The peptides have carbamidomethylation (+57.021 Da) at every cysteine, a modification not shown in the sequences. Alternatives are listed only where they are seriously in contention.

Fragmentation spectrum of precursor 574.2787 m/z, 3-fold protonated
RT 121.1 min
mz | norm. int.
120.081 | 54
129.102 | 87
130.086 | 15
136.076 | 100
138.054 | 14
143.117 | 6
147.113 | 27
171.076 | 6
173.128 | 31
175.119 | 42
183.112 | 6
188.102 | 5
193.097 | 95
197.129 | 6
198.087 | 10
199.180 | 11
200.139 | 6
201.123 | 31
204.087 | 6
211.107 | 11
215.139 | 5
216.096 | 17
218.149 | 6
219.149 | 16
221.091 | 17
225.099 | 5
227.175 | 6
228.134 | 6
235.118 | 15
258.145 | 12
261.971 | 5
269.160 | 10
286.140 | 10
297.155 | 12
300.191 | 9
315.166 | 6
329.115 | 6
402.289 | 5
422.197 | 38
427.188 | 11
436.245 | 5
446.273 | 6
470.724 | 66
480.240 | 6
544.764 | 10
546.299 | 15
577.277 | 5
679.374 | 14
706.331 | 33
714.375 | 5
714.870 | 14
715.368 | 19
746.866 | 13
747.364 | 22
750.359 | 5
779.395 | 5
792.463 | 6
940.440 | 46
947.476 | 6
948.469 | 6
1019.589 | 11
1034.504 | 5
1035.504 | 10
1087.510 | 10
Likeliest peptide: GYNTVVFPHCASNVR (99%)
PTMs: only the fixed ones | Molecular formula: C75H113N23O22S | Matched intensity: 58% | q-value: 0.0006 | Measured neutral mass: 1719.814 Da | Order taken from the database: G1-Y2, N3-V6, A11-V14
Peak identities:
- 175.12: y(1)
- 546.30: y(5)
- 706.33: y(6)
- 422.20: y(7)^2
- 940.44: y(8)
- 470.72: y(8)^2
- 1087.51: y(9)
- 221.09: b(2)
- 193.10: a(2)
- 173.13: int TV-CO
- 183.11: int TV-H2O
- 188.10: int NT-CO
- 198.09: int NT-H2O
- 201.12: int TV
- 216.10: int NT
- 235.12: int PH
- 297.16: int NTV-H2O
- 300.19: int TVV
- 315.17: int NTV
- 120.08: imm F
- 136.08: imm Y

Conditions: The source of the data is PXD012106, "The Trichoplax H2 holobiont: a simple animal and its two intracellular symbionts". Organism of origin: Trichoplax sp. H2. The sample: material: whole animals. Proteins were digested with trypsin. Instrument: Q Exactive; fragmentation: HCD.